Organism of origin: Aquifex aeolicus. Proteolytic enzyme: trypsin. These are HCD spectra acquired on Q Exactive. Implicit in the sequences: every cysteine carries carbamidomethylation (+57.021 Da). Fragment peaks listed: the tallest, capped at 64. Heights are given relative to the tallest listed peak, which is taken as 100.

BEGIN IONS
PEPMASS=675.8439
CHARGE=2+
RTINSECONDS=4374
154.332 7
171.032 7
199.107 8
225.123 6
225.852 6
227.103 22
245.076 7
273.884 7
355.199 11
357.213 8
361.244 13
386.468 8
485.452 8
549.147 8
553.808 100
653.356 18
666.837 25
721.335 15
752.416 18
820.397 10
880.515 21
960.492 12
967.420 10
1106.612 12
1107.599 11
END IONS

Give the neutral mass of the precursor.
1349.673 Da, where the mass equals 2 times (m/z − 1.00728).

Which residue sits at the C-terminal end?
Residue: lysine (K).

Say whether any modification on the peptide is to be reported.
No modification to report.

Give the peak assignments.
{"361.244": "y3 +TLK", "653.356": "y5 +YE", "752.416": "y6 +V", "880.515": "y7 +K", "1106.612": "y9 +PE", "553.808": "y9(2+)", "245.076": "b2 +ED", "666.837": "parent-H2O(2+)", "199.107": "internal-PE-CO", "227.103": "internal-PE", "355.199": "internal-PEK", "357.213": "internal-EKV"}

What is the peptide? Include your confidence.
{"EDPEKVYETLK": "99%"}

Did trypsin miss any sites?
It contains 1, located after K5.

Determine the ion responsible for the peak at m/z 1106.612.
m/z 1106.612 = y9; the last 9 residues (PEKVYETLK), charge 1+.

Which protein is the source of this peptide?
Methylthioribose-1-phosphate isomerase (mtnA, O67879), residues 198 to 208.

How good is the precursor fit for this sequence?
Against the calculated m/z of 675.8430, the error is +1.3 ppm.